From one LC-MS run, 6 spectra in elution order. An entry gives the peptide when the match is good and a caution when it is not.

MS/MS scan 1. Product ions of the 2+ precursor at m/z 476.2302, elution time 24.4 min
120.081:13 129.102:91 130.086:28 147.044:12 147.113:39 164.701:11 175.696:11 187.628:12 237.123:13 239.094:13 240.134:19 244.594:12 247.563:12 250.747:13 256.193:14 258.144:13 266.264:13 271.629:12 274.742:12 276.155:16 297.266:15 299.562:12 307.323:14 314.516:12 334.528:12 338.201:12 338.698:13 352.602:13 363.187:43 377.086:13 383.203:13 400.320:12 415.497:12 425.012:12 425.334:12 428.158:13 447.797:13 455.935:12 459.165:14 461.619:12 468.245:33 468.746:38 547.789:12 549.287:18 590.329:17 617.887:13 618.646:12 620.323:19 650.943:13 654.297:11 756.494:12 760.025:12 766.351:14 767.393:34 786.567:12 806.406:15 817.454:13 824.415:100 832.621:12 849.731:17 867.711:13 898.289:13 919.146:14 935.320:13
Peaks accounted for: none made
Assignment: no peptide assigned
Several fragments fit a peptide of similar m/z: KGFASVSEK/2 at m/z 476.76, with y1 147.113, y2 276.155, y3 363.187, y5 549.287, b6 590.329, y6 620.323, y7 767.393, b8 806.406, y8 824.415

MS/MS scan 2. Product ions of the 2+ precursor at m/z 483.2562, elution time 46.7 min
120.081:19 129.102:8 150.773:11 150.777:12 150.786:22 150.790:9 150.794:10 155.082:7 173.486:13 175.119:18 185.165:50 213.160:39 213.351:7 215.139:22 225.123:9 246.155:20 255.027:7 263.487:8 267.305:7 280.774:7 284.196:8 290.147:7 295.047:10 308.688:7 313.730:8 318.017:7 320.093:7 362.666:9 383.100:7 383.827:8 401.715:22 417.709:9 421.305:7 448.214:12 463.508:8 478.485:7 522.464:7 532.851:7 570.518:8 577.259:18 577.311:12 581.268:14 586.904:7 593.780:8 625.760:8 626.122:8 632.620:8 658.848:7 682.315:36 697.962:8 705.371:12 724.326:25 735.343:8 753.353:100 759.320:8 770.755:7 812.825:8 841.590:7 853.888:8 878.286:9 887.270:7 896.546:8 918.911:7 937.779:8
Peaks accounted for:
120.081  imm(F)
175.119  y1
185.165  a2
213.160  b2
284.196  b3
290.147  y2
417.709  y8-H2O²⁺
581.268  y5
682.315  y6
735.343  y7-H2O
753.353  y7
Assignment: LVATGSFDR, probability 80%

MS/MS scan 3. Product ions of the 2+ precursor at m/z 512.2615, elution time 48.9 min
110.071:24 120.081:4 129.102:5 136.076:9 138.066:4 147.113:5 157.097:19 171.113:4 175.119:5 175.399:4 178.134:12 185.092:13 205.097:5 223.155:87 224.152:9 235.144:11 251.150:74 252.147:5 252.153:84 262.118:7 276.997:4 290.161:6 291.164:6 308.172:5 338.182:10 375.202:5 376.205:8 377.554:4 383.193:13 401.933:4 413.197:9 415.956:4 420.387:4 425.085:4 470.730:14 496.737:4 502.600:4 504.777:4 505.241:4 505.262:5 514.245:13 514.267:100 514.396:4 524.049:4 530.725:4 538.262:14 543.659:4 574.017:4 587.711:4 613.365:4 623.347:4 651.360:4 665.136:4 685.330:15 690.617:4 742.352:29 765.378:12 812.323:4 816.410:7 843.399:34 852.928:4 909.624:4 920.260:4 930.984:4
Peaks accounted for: none made
Assignment: unknown

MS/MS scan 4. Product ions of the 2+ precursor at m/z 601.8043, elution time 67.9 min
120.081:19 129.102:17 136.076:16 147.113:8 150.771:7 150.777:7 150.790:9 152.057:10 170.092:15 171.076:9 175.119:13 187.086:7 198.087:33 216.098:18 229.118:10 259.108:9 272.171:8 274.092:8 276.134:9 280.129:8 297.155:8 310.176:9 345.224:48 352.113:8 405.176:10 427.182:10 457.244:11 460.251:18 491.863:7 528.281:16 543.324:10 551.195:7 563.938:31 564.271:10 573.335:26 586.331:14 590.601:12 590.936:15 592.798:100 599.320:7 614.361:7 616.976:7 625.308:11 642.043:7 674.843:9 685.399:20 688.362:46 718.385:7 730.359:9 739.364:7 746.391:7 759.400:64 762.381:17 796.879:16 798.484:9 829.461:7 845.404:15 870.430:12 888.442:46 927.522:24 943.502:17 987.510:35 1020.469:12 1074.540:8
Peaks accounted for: none made
Assignment: unassigned
Several fragments fit a peptide of similar m/z: NPDEVTKEEYAAFYK/3 at m/z 601.95, with y1 147.113, y2 310.176, y3 457.244, y4 528.281, y5 599.320, y6 762.381, y8 1020.469

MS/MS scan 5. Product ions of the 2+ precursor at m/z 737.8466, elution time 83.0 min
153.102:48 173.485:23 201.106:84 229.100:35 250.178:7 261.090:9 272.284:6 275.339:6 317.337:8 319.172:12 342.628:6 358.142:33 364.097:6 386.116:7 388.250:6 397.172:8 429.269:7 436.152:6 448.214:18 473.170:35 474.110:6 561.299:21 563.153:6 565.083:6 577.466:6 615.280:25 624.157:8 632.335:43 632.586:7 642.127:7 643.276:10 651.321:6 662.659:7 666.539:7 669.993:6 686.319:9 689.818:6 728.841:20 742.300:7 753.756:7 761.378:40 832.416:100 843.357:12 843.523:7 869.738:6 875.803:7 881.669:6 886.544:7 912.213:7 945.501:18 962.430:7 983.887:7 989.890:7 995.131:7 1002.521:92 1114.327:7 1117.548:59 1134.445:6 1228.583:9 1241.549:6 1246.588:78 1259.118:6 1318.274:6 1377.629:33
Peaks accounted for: none made
Assignment: unassigned

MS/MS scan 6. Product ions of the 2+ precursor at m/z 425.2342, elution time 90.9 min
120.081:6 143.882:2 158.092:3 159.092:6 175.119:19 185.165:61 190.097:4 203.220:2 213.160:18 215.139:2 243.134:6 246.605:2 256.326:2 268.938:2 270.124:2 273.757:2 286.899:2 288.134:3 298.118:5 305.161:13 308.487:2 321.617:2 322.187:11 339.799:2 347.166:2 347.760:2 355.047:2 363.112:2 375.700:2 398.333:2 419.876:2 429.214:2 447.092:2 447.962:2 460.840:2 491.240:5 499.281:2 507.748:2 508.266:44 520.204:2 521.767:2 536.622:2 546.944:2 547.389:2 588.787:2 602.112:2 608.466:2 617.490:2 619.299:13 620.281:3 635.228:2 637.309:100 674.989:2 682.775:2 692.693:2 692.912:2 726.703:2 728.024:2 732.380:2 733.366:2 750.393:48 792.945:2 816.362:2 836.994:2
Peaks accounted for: none made
Assignment: unknown

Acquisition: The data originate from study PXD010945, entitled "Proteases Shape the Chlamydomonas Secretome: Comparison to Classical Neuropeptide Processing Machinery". organism=Chlamydomonas reinhardtii. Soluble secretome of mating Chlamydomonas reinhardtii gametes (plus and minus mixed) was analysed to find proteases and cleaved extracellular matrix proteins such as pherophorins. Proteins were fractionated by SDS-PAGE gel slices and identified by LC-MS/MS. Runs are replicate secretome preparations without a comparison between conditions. Experimental condition: material: soluble secretome of mating gametes; extract: SDS-PAGE gel slice, tryptic digest. The protein sample was treated with trypsin for digestion. MS used: Orbitrap Fusion.